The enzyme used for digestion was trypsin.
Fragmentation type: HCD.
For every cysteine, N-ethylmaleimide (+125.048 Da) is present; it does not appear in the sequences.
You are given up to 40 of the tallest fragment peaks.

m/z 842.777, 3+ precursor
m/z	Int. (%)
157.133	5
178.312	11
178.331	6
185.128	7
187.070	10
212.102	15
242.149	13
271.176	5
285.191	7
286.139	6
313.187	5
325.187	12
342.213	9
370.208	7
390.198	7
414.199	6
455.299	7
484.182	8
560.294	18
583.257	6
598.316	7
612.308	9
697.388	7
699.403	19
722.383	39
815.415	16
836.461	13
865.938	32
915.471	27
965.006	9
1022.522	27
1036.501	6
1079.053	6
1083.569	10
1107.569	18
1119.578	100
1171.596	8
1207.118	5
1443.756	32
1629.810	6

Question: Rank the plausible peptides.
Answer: LAGAGLDVVTGEPNIPADHPLVNEK, probability 99%

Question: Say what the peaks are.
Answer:
157.133 → a2+
185.128 → b2+
187.070 → GE internal
212.102 → PN internal
242.149 → b3+
285.191 → a4+
286.139 → GLD internal
313.187 → b4+
325.187 → PNI internal
342.213 → a5+
370.208 → b5+
390.198 → y3+
560.294 → y10++
598.316 → b7+
697.388 → b8+
699.403 → y6+
722.383 → y13++
815.415 → y15++
836.461 → y7+
865.938 → y16++
915.471 → y17++
965.006 → y18++
1022.522 → y9+
1079.053 → y20++
1083.569 → b12+
1107.569 → y21++
1119.578 → y10+
1171.596 → y23++
1207.118 → y24++
1443.756 → y13+
1629.810 → y15+

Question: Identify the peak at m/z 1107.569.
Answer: mz=1107.569; ion=y21++; description=the last 21 residues (GLDVVTGEPNIPADHPLVNEK), charge 2+